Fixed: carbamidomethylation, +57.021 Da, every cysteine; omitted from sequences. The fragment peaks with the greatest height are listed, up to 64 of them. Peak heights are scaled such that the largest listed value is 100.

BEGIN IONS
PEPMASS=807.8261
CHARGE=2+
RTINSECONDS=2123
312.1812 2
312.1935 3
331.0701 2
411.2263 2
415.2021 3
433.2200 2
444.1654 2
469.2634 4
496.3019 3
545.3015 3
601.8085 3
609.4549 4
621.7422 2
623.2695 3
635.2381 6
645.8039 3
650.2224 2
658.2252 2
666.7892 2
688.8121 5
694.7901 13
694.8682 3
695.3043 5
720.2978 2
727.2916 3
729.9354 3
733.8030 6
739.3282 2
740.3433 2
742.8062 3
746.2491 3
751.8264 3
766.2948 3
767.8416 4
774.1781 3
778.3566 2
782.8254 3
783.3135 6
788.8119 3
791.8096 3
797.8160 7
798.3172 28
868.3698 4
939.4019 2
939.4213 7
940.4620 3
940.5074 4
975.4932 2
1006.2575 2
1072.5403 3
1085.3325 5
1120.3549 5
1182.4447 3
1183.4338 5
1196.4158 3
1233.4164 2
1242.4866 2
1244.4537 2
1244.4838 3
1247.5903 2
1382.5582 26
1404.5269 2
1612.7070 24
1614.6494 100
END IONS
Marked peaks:
312.1812  y2
415.2021  b4-H2O
433.2200  b4
496.3019  y4
635.2381  y9^2+
658.2252  b5-H2O
733.8030  y11-NH3^2+
739.3282  y5
868.3698  y6
939.4019  y7
1182.4447  y8
1382.5582  y10
1614.6494  precursor
Shortlist:
1) MTLSY[Phospho]AEY[Phospho]LAHR [0.99]
Modified residues: phosphorylation on Y5 and phosphorylation on Y8
Chemical formula: C65H101N17O25P2S
Precursor mass error: +1.6 ppm
Share of listed intensity explained: 42%
Backbone bonds with an ion: 8 of 11
Protein: Nuclear protein AMMECR1 (AMMECR1, Q9Y4X0)
Residues: 302-313
Species: Homo sapiens
Neutral mass: 1613.638 Da

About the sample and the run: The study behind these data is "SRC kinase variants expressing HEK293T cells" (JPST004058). The material is from Homo sapiens. The sample: strain: HEK293T; material: cell lysate; extract: TiO2 phosphopeptide enrichment. The digesting enzyme was trypsin.